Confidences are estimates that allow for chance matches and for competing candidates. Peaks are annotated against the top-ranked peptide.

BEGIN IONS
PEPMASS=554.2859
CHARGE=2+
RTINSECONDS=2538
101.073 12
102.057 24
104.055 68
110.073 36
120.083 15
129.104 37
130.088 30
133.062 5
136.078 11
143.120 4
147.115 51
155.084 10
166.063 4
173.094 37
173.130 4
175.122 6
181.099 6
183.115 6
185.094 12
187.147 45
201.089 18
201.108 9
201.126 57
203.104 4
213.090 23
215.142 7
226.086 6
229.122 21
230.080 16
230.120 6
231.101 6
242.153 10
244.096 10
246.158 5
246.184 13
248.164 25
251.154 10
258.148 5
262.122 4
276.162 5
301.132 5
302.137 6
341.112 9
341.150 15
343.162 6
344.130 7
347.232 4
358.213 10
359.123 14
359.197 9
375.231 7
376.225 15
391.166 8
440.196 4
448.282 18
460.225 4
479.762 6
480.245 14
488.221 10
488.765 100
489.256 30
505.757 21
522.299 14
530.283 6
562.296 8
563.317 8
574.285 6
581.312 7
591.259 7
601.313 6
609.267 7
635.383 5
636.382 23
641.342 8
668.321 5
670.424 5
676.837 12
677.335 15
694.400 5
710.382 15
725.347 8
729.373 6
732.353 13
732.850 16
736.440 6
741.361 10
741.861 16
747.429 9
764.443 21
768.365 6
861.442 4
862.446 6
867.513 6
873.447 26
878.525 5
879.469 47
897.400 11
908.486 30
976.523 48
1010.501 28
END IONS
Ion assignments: 147.12 [y(1)]; 248.16 [y(2)]; 376.23 [y(3)]; 636.38 [y(5)]; 764.44 [y(6)]; 879.47 [y(7)]; 976.52 [y(8)]; 488.77 [y(8)²⁺]; 344.13 [b(3)]; 732.35 [b(6)]; 129.10 [y(1)-H2O]; 130.09 [y(1)-NH3]; 358.21 [y(3)-H2O]; 359.20 [y(3)-NH3]; 862.45 [y(7)-NH3]; 479.76 [y(8)-H2O²⁺]; 480.25 [y(8)-NH3²⁺]; 201.11 [a(2)]; 341.15 [internal-PDQ]; 391.17 [internal-DQF]; 488.22 [internal-PDQF]; 101.07 [immonium Q]; 104.06 [immonium M]; 120.08 [immonium F]
Best candidate: MPDQFLQTK (very high)
Error: +12.8 ppm | Cleavages seen: 7 of 8 | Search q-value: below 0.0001 | Neutral mass: 1106.557 Da

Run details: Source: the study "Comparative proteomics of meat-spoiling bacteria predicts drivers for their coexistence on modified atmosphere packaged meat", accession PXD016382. Experimental condition: material: bacterial cells; medium: meat simulation medium; time: exponential growth phase. Cleaved with trypsin. Mass spectrometer: Q Exactive HF-X. Fragmentation method: HCD.